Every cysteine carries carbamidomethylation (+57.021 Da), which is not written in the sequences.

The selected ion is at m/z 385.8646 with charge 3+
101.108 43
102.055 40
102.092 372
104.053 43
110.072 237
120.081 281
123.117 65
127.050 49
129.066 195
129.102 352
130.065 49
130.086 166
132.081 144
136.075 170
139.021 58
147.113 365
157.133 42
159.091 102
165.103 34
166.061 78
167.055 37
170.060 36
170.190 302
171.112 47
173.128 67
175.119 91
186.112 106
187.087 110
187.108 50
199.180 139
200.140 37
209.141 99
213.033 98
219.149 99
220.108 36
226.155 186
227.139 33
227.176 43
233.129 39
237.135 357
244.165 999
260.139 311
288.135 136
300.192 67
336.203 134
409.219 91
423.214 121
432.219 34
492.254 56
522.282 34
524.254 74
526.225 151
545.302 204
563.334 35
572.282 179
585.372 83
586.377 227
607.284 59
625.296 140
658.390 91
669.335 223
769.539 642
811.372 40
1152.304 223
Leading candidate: TWVHVSSDPK (0.90)
Mods: none | Precursor error: -0.0 ppm | Bonds covered: 4 of 9 | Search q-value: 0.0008 | Source protein: Titin isoform X1 (ttn.2, A0AC58GHF7) | Position in protein: 14959-14968 | Protein's organism: Danio rerio | Neutral mass: 1154.572 Da | Order taken from the database: T1-W2, V3-H4, V5-D8
Interpreted peaks:
101.108  imm K
110.072  imm H
129.102  y1-H2O
130.086  y1-NH3
147.113  y1
159.091  imm W
226.155  y2-H2O
227.139  y2-NH3
244.165  y2
260.139  a2
288.135  b2
336.203  internal-VHV
423.214  internal-WVH
522.282  internal-WVHV
524.254  b4

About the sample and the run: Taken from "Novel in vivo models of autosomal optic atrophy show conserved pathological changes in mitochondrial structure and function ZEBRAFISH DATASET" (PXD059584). Species of origin: Danio rerio. The protease here was trypsin. Instrument: Q Exactive. Where isotope peaks gave a fragment's charge, it was converted to its singly charged m/z.